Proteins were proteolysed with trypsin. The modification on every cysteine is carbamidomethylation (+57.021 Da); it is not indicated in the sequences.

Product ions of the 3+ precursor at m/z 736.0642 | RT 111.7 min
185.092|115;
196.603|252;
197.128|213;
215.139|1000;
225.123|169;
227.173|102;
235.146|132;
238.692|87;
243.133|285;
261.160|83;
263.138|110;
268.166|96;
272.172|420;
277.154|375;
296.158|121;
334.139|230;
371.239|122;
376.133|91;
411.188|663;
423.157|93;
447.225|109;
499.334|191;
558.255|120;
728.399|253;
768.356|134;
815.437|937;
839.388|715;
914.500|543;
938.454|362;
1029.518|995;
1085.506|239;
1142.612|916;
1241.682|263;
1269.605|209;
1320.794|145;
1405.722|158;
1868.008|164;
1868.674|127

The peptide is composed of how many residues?
Its length is 20 residues.

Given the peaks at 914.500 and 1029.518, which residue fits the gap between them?
Measured gap 115.018 versus residue mass 115.027: a match to aspartate (D).

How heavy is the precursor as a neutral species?
In daltons, 2205.171, from (m/z − 1.00728) × 3.

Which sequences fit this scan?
{"ELADFIIYVIDVSGGDKVPR": "secure"}

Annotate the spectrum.
a2 (215.139), y10 (1029.518), y8 (815.437), y11 (1142.612), b4-H2O (411.188), y9 (914.500), y2 (272.172), int. IY (277.154), b2 (243.133), y12 (1241.682), y7 (728.399), int. ADF (334.139), int. VP (197.128), y4 (499.334), b2-H2O (225.123), y3 (371.239), b3-H2O (296.158), b5-H2O (558.255), int. YV (263.138), int. LADF (447.225), int. II (227.173), int. FI (261.160)